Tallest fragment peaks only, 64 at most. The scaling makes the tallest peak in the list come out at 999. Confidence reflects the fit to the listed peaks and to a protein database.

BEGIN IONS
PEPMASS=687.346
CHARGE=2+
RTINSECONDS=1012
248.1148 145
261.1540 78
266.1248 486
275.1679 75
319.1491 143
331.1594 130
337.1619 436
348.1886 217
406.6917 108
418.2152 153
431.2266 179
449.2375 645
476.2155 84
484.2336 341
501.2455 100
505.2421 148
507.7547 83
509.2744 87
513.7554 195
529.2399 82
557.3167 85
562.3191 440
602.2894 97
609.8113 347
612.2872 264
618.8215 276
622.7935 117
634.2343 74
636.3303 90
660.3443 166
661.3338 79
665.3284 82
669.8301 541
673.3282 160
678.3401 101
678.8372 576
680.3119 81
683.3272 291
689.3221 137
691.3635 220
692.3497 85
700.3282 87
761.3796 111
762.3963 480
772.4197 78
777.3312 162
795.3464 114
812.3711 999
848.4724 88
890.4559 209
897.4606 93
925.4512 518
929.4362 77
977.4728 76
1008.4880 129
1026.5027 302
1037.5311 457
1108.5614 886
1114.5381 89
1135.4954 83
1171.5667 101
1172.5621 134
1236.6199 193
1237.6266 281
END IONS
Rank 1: HQAFQAEITSNK
How sure: high, 99%
Elemental formula: C59H92N18O20
Calculated monoisotopic mass: 1372.6735 Da
Share of listed intensity explained: 76%
Cleavages seen: 10 of 11
Explained peaks: [(261.1540, "y2"), (348.1886, "y3"), (449.2375, "y4"), (562.3191, "y5"), (691.3635, "y6"), (762.3963, "y7"), (890.4559, "y8"), (1037.5311, "y9"), (1108.5614, "y10"), (1236.6199, "y11"), (618.8215, "y11^2"), (266.1248, "b2"), (337.1619, "b3"), (484.2336, "b4"), (612.2872, "b5"), (683.3272, "b6"), (812.3711, "b7"), (406.6917, "b7^2"), (925.4512, "b8"), (1026.5027, "b9"), (513.7554, "b9^2"), (331.1594, "y3-17"), (431.2266, "y4-18"), (609.8113, "y11-18^2"), (248.1148, "b2-18"), (319.1491, "b3-18"), (665.3284, "b6-18"), (795.3464, "b7-17"), (1008.4880, "b9-18"), (505.2421, "b9-17^2"), (897.4606, "a8"), (678.3401, "prec-18^2"), (678.8372, "prec-17^2"), (476.2155, "internal-FQAE"), (1237.6266, "y11 iso1")]

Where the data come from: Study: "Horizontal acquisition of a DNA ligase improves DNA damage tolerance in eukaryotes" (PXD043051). This sample is of Adineta vaga origin. Experimental condition: material: whole animal soluble protein extract. Peptides were produced with trypsin as the protease. Acquisition instrument: timsTOF Pro.